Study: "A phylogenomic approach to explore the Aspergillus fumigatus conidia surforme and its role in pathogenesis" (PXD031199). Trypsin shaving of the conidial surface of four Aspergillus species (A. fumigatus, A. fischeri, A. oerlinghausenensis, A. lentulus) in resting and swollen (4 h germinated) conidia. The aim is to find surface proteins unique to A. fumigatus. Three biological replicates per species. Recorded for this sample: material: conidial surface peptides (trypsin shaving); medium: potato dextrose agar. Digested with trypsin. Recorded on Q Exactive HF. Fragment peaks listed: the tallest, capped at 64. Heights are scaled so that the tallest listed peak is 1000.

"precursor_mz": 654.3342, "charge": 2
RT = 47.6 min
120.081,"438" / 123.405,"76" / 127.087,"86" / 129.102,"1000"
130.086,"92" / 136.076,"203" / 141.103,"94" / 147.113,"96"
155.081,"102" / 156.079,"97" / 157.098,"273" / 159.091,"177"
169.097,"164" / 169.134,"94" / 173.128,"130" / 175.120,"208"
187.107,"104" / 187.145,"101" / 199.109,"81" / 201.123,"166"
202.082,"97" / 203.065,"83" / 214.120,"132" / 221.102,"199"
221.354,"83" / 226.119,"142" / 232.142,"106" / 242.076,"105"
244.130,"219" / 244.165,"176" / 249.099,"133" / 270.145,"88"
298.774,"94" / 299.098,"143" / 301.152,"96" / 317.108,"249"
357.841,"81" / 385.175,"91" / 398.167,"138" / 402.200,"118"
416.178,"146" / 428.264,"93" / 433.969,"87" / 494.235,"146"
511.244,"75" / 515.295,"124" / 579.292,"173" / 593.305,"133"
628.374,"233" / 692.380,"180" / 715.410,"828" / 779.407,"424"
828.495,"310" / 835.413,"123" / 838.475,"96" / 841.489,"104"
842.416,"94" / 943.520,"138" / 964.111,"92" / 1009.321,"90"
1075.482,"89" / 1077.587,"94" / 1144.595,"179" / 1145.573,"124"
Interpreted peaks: 129.102 a2, 715.410 y7-CH4SO, 779.407 y7, 828.495 y8-CH4SO, 157.098 b2, 317.108 int GGSD, 175.120 y1, 692.380 y6, 1144.595 y12-CH4SO, 579.292 y5, 416.178 b5, 398.167 b5-H2O, 943.520 y9-CH4SO, 214.120 b3, 515.295 y5-CH4SO, 232.142 y2, 202.082 int GGS, 301.152 b4, 428.264 y4-CH4SO, 511.244 b6-H2O
Assignment: VGGSDISLSLM[Oxidation]GR
Estimated confidence: 99%
PTMs: oxidation on M11 | Formula: C53H94N16O20S | Precursor mass error: -1.0 ppm | Explained intensity: 47% | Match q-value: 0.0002 | Protein match: Uncharacterized protein (ALT_2292, A0AAN4T8J2) | Residues: 70-82